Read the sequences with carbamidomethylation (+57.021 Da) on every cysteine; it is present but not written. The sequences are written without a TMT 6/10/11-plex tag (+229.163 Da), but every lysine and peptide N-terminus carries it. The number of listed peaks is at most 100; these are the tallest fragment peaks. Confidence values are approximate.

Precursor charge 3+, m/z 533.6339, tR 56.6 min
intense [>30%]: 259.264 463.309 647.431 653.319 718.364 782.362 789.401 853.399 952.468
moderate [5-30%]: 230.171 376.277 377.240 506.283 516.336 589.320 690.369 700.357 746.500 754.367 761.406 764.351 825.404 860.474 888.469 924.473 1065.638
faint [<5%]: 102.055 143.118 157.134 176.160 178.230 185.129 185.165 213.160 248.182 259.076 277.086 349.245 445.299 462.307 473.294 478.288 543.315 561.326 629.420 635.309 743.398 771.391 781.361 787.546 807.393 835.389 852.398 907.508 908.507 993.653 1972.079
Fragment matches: 782.362 b4; 853.399 b5; 463.309 y2; 718.364 b4-CH4SO; 653.319 b3; 647.431 y4; 789.401 b5-CH4SO; 952.468 b6; 506.283 b2; 376.277 y1; 589.320 b3-CH4SO; 230.171 whole tag; 888.469 b6-CH4SO; 746.500 y5; 825.404 a5; 754.367 a4; 377.240 b1; 924.473 a6; 516.336 y3-H2O; 764.351 b4-H2O; 629.420 y4-H2O; 157.134 internal LA-CO; 102.055 immonium E; 277.086 internal EM[Oxidation]; 635.309 b3-H2O; 185.129 internal LA; 349.245 a1; 445.299 y2-H2O; 478.288 a2; 185.165 internal VL-CO; 835.389 b5-H2O; 259.076 internal EM[Oxidation]-H2O; 213.160 internal VL
Ranking: {"FEM[Oxidation]EAVLASK": "99%"}
Mods: oxidation on M3; Molecular formula: C66[13C]8H121N13[15N]2O21S; Monoisotopic mass: 1597.8791 Da; Precursor error: +0.5 ppm; Explained intensity: 85%; Backbone bonds with an ion: 8 of 9; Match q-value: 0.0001; Residues whose order the peaks leave open: L7-A8

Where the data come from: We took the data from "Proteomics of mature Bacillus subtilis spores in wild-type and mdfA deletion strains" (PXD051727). The biological material was derived from Bacillus subtilis PY79. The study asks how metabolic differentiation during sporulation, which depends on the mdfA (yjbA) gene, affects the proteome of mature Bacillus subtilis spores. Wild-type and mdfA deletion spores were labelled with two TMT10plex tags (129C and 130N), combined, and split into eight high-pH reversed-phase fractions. For digestion, trypsin was used. Spectrometer: Orbitrap Fusion.